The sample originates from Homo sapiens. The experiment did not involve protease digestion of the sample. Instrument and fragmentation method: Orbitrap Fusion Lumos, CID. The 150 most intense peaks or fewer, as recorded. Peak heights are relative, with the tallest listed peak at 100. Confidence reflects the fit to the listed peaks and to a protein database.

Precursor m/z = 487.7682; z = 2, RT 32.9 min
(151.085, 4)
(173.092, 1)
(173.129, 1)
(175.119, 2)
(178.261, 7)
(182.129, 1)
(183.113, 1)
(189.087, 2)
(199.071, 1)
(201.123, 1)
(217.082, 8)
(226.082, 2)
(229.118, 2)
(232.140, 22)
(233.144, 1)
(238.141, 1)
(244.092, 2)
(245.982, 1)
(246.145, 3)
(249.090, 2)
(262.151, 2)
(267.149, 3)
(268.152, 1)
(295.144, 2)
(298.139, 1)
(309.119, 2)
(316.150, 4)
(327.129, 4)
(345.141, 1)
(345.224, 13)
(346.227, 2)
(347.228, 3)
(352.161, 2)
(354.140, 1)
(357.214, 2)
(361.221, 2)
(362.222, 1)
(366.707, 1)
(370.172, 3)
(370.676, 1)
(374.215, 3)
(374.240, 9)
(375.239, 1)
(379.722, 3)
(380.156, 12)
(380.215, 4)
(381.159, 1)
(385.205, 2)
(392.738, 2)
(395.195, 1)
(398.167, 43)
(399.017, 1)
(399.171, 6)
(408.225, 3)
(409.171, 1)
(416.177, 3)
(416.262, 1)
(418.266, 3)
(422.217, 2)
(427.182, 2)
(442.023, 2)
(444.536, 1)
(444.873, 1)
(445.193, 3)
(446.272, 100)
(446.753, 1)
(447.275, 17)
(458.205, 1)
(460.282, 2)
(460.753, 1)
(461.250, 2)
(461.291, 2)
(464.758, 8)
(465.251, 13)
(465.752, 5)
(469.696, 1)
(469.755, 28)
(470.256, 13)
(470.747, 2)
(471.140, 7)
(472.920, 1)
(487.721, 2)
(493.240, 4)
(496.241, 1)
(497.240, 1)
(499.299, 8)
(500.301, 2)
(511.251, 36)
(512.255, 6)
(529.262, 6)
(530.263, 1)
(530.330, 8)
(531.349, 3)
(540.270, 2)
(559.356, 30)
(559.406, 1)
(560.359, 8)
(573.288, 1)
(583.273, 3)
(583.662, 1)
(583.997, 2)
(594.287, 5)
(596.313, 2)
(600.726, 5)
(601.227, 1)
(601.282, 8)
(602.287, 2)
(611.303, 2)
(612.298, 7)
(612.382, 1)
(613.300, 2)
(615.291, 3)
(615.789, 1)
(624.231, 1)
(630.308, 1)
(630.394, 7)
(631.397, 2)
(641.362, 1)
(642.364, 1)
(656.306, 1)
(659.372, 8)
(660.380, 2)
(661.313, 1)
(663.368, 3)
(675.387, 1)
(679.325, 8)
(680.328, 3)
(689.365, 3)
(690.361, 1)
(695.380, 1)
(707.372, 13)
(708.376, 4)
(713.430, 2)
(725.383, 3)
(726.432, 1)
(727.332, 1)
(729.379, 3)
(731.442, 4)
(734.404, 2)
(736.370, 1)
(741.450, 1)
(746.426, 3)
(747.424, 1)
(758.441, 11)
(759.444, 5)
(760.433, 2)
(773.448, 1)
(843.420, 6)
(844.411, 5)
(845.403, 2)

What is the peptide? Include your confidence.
{"ENTAITIGR": "near certain"}

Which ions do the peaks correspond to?
int(TA) (173.092); y1 (175.119); b2-H2O (226.082); y2 (232.140); y2 isotope (233.144); b2 (244.092); b3-H2O (327.129); b3 (345.141); y3 (345.224); y3 isotope (346.227); b4-H2O (398.167); b4-H2O isotope (399.171); b4 (416.177); y4 (446.272); y4 isotope (447.275); b5-H2O (511.251); b5-H2O isotope (512.255); b5 (529.262); b5 isotope (530.263); y5 (559.356); y5 isotope (560.359); b6-H2O (612.298); y6-H2O (612.382); b6-H2O isotope (613.300); b6 (630.308); y6 (630.394); y6 isotope (631.397); y7-H2O (713.430); b7-H2O (725.383); y7 (731.442)

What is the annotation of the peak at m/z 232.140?
m/z 232.140, ion y2, the last 2 residues (GR), charge 1+.